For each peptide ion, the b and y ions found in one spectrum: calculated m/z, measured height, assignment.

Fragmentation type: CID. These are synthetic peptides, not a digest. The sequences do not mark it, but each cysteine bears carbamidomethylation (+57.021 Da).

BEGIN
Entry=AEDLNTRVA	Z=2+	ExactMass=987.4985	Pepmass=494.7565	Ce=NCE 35
189.1234 <20> (y2);
201.0870 <48> (b2);
280.6612 <1> (y5++);
316.1139 <37> (b3);
345.2245 <22> (y3);
394.7167 <6> (y7++);
400.6985 <32> (b7++);
429.1980 <33> (b4);
446.2722 <36> (y4);
450.2327 <78> (b8++);
459.2380 <15> (y8++);
543.2409 <23> (b5);
560.3151 <82> (y5);
644.2886 <11> (b6);
673.3992 <22> (y6);
788.4261 <100> (y7);
800.3897 <60> (b7);
899.4581 <2> (b8)
END

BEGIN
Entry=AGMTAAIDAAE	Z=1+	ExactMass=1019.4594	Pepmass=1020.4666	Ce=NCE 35
432.1911 <2> (b5);
503.2282 <12> (b6);
518.2457 <4> (y5);
589.2828 <6> (y6);
616.3123 <24> (b7);
660.3199 <5> (y7);
731.3392 <19> (b8);
761.3676 <4> (y8);
802.3763 <64> (b9);
873.4135 <100> (b10);
892.4081 <1> (y9)
END

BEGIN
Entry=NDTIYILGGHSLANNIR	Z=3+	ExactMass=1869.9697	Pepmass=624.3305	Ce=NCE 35
230.0771 <8> (b2);
331.1248 <5> (b3);
444.2089 <8> (b4);
462.7541 <2> (y8++);
491.2649 <5> (y9++);
516.2889 <4> (y4);
519.7756 <27> (y10++);
542.7747 <3> (b10++);
576.3176 <18> (y11++);
586.2908 <8> (b11++);
587.3260 <17> (y5);
607.2722 <11> (b5);
632.8597 <10> (y12++);
642.8328 <3> (b12++);
678.3513 <6> (b13++);
700.4100 <3> (y6);
714.3913 <100> (y13++);
720.3563 <6> (b6);
735.3728 <2> (b14++);
770.9333 <36> (y14++);
787.4421 <5> (y7);
792.3943 <3> (b15++);
821.4572 <75> (y15++);
833.4404 <6> (b7);
848.9363 <2> (b16++);
878.9706 <6> (y16++);
890.4618 <3> (b8)
END

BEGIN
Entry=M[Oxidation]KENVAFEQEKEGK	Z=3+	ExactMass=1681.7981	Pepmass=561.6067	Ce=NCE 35
204.1343 <22> (y2);
260.1152 <2> (b4++);
276.1376 <10> (b2);
295.6609 <9> (y5++);
309.6494 <5> (b5++);
333.1768 <9> (y3);
345.1680 <5> (b6++);
359.6901 <10> (y6++);
405.1802 <10> (b3);
418.7022 <7> (b7++);
424.2114 <9> (y7++);
461.2718 <24> (y4);
483.2235 <10> (b8++);
497.7456 <33> (y8++);
519.2231 <28> (b4);
533.2642 <45> (y9++);
547.2527 <31> (b9++);
582.7984 <14> (y10++);
590.3144 <28> (y5);
611.7740 <9> (b10++);
618.2916 <33> (b5);
639.8199 <21> (y11++);
675.8215 <14> (b11++);
689.3287 <41> (b6);
704.3412 <64> (y12++);
718.3730 <28> (y6);
740.3428 <100> (b12++);
768.3887 <38> (y13++);
836.3971 <12> (b7);
847.4156 <29> (y7);
965.4397 <7> (b8);
994.4840 <26> (y8);
1065.5211 <5> (y9);
1222.5409 <3> (b10)
END

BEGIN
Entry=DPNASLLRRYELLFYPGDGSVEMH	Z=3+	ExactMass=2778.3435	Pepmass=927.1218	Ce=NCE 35
287.1172 <5> (y2);
659.2817 <24> (y6);
771.4254 <5> (b13++);
831.3301 <5> (y8);
844.9596 <19> (b14++);
1003.5283 <71> (b17++);
1061.0419 <81> (b18++);
1091.4463 <10> (y10);
1133.0686 <14> (b20++);
1182.6028 <19> (b21++);
1238.5146 <10> (y11);
1247.1240 <100> (b22++);
1312.6443 <95> (b23++)
END

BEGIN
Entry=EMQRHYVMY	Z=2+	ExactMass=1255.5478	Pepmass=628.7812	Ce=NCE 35
182.0812 <4> (y1);
261.0904 <2> (b2);
313.1216 <16> (y2);
341.6581 <2> (b5++);
389.1489 <4> (b3);
412.1901 <5> (y3);
423.1898 <26> (b6++);
472.7240 <70> (b7++);
498.7396 <7> (y7++);
538.2442 <100> (b8++);
545.2501 <7> (b4);
564.2599 <11> (y8++);
575.2534 <5> (y4);
682.3090 <11> (b5);
712.3123 <4> (y5);
845.3723 <11> (b6);
868.4134 <4> (y6);
944.4407 <25> (b7);
996.4720 <2> (y7);
1075.4812 <5> (b8)
END

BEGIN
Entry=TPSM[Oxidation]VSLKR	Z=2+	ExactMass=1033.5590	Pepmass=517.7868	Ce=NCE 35
175.1190 <17> (y1);
199.1077 <11> (b2);
286.1397 <3> (b3);
303.2139 <9> (y2);
375.2206 <6> (y6++);
416.2980 <9> (y3);
418.7366 <77> (y7++);
430.7310 <6> (b8++);
433.1751 <11> (b4);
467.2629 <100> (y8++);
503.3300 <54> (y4);
532.2436 <9> (b5);
602.3984 <37> (y5);
619.2756 <3> (b6);
732.3597 <3> (b7);
749.4338 <17> (y6);
836.4658 <37> (y7);
860.4546 <17> (b8)
END

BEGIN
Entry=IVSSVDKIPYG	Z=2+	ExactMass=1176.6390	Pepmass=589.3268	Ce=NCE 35
213.1598 <8> (b2);
239.1026 <4> (y2);
300.1918 <2> (b3);
336.1554 <60> (y3);
387.2238 <2> (b4);
396.2185 <2> (y7++);
449.2395 <4> (y4);
470.2791 <10> (b9++);
483.2505 <8> (y9++);
486.2922 <10> (b5);
532.7848 <6> (y10++);
551.8108 <12> (b10++);
577.3344 <11> (y5);
601.3192 <2> (b6);
692.3614 <28> (y6);
729.4141 <7> (b7);
791.4298 <7> (y7);
842.4982 <100> (b8);
878.4618 <6> (y8);
939.5510 <1> (b9);
965.4938 <40> (y9)
END

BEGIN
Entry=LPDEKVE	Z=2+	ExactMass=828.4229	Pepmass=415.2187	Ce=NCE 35
148.0604 <3> (y1);
211.1441 <5> (b2);
247.1288 <1> (y2);
310.1503 <1> (y5++);
326.1711 <2> (b3);
341.6921 <1> (b6++);
358.6767 <100> (y6++);
375.2238 <2> (y3);
504.2664 <3> (y4);
583.3086 <2> (b5);
619.2933 <17> (y5);
682.3770 <4> (b6);
716.3461 <16> (y6)
END